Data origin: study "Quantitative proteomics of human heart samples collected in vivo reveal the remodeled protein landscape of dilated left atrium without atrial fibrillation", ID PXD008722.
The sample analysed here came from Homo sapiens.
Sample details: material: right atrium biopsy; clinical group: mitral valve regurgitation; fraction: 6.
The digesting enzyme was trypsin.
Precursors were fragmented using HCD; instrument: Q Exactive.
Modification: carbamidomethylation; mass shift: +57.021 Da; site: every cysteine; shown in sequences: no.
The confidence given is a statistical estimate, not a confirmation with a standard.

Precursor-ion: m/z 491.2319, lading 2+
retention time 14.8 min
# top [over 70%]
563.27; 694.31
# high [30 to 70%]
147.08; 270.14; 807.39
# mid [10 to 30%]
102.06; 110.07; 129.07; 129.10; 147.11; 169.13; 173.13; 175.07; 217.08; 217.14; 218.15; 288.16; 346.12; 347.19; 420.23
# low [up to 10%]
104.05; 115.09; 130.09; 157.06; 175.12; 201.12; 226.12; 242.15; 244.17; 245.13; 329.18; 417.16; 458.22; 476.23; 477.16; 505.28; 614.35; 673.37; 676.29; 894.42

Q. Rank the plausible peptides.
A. SSLMSEEAK - 0.99

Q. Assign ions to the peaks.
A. 147.11 y1, 218.15 y2, 347.19 y3, 476.23 y4, 563.27 y5, 694.31 y6, 807.39 y7, 894.42 y8, 175.07 b2, 288.16 b3, 129.10 y1-H2O, 130.09 y1-NH3, 201.12 y2-NH3, 329.18 y3-H2O, 458.22 y4-H2O, 676.29 y6-H2O, 157.06 b2-H2O, 270.14 b3-H2O, 147.08 a2, 217.08 internal-SE, 217.14 internal-LM-CO, 245.13 internal-LM, 346.12 internal-SEE, 417.16 internal-SEEA, 477.16 internal-MSEE, 102.06 imm E, 104.05 imm M

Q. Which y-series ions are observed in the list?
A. y1, y2, y3, y4, y5, y6, y7 and y8.

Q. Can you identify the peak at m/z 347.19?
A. That peak, m/z 347.19, is y3: the last 3 residues (EAK), charge 1+.